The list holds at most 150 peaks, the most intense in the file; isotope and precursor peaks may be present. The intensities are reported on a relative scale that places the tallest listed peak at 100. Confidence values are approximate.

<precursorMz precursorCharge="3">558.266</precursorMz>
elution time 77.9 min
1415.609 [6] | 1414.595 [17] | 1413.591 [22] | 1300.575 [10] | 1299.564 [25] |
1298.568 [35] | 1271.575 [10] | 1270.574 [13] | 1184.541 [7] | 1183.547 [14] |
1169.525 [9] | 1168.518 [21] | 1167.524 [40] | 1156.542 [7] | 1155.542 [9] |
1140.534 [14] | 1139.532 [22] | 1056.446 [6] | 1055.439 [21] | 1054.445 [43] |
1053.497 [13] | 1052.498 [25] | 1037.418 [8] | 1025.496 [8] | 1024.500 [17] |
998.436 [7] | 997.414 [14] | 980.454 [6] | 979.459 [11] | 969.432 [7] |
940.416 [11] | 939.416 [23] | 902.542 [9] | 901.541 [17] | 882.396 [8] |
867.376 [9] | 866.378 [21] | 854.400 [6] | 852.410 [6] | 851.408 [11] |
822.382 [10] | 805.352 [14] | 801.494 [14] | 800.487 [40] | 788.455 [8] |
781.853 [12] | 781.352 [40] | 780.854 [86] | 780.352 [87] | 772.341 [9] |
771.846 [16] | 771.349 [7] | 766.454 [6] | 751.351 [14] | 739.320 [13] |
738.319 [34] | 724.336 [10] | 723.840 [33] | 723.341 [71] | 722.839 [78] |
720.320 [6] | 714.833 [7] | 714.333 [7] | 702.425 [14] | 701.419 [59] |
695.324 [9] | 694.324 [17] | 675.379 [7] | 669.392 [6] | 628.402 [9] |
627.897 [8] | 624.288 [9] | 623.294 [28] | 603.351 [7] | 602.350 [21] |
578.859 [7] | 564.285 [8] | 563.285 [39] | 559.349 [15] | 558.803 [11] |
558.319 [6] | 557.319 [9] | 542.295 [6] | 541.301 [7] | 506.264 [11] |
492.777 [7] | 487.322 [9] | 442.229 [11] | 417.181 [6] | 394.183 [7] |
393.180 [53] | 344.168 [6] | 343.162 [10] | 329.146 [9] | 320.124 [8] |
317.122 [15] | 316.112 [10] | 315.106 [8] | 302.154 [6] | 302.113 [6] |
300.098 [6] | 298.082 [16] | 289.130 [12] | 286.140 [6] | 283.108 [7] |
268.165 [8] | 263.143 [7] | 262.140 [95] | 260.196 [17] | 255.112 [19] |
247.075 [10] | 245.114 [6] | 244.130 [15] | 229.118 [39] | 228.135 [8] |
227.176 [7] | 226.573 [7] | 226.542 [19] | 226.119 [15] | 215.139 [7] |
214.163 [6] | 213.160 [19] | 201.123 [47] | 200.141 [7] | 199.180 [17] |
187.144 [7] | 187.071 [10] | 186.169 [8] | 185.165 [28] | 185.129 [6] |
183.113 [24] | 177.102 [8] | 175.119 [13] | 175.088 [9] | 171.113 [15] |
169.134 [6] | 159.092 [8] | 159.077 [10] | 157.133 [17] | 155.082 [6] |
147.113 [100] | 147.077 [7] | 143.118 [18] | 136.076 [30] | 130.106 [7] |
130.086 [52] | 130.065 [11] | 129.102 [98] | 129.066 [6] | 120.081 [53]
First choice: IDGFRFDQMGLMDK [very strong]
Modifications: none
Molecular formula: C73H113N19O22S2
Theoretical neutral mass: 1671.7749 Da
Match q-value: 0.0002
Protein match: pullulanase (Ferpe_1793, H9UEA3)
Taxon: Fervidobacterium pennivorans
Order not fixed by the main ion series: F4-D7
Explained peaks:
m/z 120.081: imm. F
m/z 129.102: y1-H2O
m/z 130.086: y1-NH3
m/z 130.106: y1-H2O isotope
m/z 143.118: internal GL-CO
m/z 147.113: y1
m/z 171.113: internal GL
m/z 201.123: a2
m/z 229.118: b2
m/z 244.130: y2-H2O
m/z 245.114: y2-NH3
m/z 247.075: internal MD
m/z 262.140: y2
m/z 263.143: y2 isotope
m/z 286.140: b3
m/z 302.154: internal MGL
m/z 320.124: internal DGF
m/z 393.180: y3
m/z 394.183: y3 isotope
m/z 417.181: internal GLMD
m/z 506.264: y4
m/z 563.285: y5
m/z 564.285: y5 isotope
m/z 694.324: y6
m/z 695.324: y6 isotope
m/z 722.839: y12 2+
m/z 723.341: y12 2+ isotope
m/z 723.840: y12 2+ 2nd isotope
m/z 724.336: y12 2+ 3rd isotope
m/z 771.349: y13-H2O 2+
m/z 780.352: y13 2+
m/z 780.854: y13 2+ isotope
m/z 781.352: y13 2+ 2nd isotope
m/z 781.853: y13 2+ 3rd isotope
m/z 805.352: y7-NH3
m/z 822.382: y7
m/z 851.408: b7
m/z 852.410: b7 isotope
m/z 979.459: b8
m/z 980.454: b8 isotope
m/z 1139.532: a10
m/z 1140.534: a10 isotope
m/z 1167.524: b10
m/z 1168.518: b10 isotope
m/z 1169.525: b10 2nd isotope

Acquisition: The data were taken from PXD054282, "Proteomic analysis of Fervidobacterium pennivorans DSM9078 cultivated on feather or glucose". Taxonomy: Fervidobacterium pennivorans DSM 9078. Experimental condition: strain: DSM 9078; genome: CP003260. The enzyme used for digestion was trypsin. Run on Orbitrap Exploris 480.